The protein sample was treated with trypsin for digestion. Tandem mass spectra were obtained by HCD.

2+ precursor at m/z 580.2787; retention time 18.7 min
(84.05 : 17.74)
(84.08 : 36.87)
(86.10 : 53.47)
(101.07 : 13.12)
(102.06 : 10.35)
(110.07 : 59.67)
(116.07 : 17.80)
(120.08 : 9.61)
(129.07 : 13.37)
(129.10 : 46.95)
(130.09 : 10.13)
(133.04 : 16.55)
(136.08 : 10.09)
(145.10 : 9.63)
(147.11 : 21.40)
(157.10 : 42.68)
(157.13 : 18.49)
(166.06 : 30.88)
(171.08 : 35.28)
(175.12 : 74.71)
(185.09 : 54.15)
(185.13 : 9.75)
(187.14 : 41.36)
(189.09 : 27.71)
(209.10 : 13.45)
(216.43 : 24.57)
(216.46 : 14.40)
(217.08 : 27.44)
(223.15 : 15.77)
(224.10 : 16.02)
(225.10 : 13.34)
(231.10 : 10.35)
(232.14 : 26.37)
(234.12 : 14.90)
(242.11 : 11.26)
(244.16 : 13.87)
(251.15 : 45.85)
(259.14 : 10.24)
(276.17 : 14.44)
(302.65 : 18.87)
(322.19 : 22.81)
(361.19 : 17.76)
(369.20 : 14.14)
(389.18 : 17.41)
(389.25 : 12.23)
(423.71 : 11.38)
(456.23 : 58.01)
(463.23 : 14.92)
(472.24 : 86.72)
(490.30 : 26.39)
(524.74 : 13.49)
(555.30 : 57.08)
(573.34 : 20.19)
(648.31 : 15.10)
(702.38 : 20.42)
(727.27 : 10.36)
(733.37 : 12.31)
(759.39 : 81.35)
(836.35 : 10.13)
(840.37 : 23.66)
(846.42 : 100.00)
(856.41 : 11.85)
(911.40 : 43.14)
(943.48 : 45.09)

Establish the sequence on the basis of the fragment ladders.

Since the precursor at m/z 580.2787 has charge 2+, its neutral mass is 1158.543 Da.

y-ion series, C-terminus onward, starting at 19.018 (water plus a proton):
y1 175.12: +156.10 = R
y3 369.20: +194.08 = maybe G + H; order not shown
y4 456.23: +87.03 = S
y5 555.30: +99.07 = V
y6 702.38: +147.08 = F
y7 759.39: +57.01 = G
y8 846.42: +87.03 = S
y9 943.48: +97.06 = P
Intact peptide (MH+) less the final y ion: 216.07 = maybe D + T, or E + S; order not shown

Putting the steps together: <216.07>PSGFVS<194.08>R. This is not a full sequence.

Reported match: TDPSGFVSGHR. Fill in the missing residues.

- TD: calculated 216.075, observed 216.07
- GH: calculated 194.080, observed 194.08
Peptide mass: 1158.542 Da (calculated).

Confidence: 0.99
Matched peaks: 110.07 [imm H] | 120.08 [imm F] | 157.10 [internal-PS-CO] | 175.12 [y1] | 185.09 [internal-PS] | 189.09 [a2] | 217.08 [b2] | 224.10 [internal-PSG-H2O] | 242.11 [internal-PSG] | 369.20 [y3] | 389.18 [internal-PSGF] | 423.71 [y8^2+] | 456.23 [y4] | 463.23 [y9-H2O^2+] | 472.24 [y9^2+] | 555.30 [y5] | 702.38 [y6] | 759.39 [y7] | 846.42 [y8] | 943.48 [y9]